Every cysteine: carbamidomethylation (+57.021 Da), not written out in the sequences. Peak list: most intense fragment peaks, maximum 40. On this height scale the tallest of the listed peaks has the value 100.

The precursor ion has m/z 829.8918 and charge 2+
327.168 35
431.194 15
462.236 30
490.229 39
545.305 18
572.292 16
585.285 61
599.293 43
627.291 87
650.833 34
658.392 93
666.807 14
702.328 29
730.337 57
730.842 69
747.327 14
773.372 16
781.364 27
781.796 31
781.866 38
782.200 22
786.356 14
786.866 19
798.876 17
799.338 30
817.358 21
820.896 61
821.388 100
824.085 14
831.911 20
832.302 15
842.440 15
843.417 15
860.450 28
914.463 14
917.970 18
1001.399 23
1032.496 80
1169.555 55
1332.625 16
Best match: PTGAYHGDSDLQLER, 0.99
Precursor mass error: -0.3 ppm
Intensity explained: 74%
Bond coverage: 9 of 14
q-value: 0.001
Observed mass: 1657.769 Da
Peptide ends: one end was not made by the enzyme
What each peak is:
prec-NH3 2+ 821.39
y5 658.39
b6 627.29
y9 1032.50
y13 2+ 730.84
y10 2+ 585.29
prec-H2O 2+ 820.90
y10 1169.56
a6 599.29
b5 490.23
y14 2+ 13C 781.87
b4 327.17
a5 462.24
b8 799.34
y12 2+ 702.33
y7 860.45
y14 2+ 781.36
b10 1001.40
y4 545.31
y11 1332.63
y7-H2O 842.44
y7-NH3 843.42
y11 2+ 666.81

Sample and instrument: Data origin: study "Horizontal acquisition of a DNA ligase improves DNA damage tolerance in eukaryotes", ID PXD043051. The origin of the sample is Adineta vaga. Sample conditions: material: whole animal soluble protein extract. Enzymatic digestion was performed using trypsin. Note that the instrument was timsTOF Pro.